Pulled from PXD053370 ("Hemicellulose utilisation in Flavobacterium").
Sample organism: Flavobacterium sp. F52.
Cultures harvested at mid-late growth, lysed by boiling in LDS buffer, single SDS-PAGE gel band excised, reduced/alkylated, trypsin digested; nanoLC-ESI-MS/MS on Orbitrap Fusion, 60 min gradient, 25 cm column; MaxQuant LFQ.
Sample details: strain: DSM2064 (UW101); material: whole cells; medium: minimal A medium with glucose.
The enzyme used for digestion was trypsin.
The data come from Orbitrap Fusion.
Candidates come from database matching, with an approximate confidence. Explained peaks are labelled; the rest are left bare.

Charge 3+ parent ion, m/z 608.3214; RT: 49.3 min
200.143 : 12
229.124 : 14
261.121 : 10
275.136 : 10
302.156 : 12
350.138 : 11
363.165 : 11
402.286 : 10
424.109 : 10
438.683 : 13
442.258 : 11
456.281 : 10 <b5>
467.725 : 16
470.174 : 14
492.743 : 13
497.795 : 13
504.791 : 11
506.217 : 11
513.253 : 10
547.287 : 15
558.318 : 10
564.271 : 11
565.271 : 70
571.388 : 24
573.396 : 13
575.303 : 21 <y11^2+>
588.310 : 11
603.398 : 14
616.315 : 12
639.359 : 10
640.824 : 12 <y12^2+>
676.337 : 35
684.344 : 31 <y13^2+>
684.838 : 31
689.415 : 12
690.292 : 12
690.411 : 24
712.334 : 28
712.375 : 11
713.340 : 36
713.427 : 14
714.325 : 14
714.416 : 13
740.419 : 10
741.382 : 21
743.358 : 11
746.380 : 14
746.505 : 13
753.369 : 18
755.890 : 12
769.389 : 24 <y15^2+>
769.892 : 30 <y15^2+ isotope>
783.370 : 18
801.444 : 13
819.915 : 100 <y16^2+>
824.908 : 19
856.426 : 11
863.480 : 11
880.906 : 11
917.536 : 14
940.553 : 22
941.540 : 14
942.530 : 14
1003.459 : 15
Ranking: {"AITGLSMGGHGALYLSFK": 0.90}
Chemical formula: C83H131N21O23S
Precursor mass error: -1.3 ppm
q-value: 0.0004
Observed mass: 1821.942 Da
Residues the ladder does not order: A1-I2, G4-L5, G8-K18